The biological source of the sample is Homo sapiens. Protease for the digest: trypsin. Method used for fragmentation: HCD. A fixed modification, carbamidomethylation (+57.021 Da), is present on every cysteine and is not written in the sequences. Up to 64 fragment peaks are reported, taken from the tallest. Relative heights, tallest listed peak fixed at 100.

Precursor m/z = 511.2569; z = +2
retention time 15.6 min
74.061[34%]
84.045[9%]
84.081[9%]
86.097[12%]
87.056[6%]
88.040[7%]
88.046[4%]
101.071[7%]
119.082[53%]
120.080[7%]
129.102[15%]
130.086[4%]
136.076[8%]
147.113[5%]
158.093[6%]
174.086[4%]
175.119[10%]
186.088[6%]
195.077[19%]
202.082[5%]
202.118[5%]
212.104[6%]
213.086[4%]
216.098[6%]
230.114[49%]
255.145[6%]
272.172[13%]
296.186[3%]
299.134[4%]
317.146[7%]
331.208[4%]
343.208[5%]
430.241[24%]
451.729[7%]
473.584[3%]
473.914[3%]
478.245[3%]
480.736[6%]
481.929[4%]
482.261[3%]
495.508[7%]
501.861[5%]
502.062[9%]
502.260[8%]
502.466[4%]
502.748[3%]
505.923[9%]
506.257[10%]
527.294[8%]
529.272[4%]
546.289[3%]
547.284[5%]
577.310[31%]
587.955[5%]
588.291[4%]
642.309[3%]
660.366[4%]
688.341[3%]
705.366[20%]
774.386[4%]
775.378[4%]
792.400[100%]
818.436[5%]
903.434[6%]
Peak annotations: y7 (792.40); b2 (230.11); a1 (74.06); y5 (577.31); y4 (430.24); y6 (705.37); y2 (272.17); y1 (175.12); immonium Q-NH3 (84.05); immonium F (120.08); immonium Q (101.07); y8-H2O^2 (451.73); b3 (317.15); b2-H2O (212.10); y1-NH3 (158.09); int(QS) (216.10); y8-NH3 (903.43); y2-NH3 (255.15); a2 (202.12); y3 (343.21); y7-H2O (774.39); b2-NH3 (213.09); y7-NH3 (775.38); b3-H2O (299.13); p-NH3^2 (502.75); y6-NH3 (688.34)
Proposed peptide: TQSQFSAPR
Posterior probability: 0.99
PTMs: none; Chemical formula: C43H68N14O15; Mass error: +0.4 ppm; Backbone bonds with an ion: 7 of 8; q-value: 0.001; Source protein: Caprin-1 (CAPRIN1, Q14444); Stretches of unproven order: T1-Q2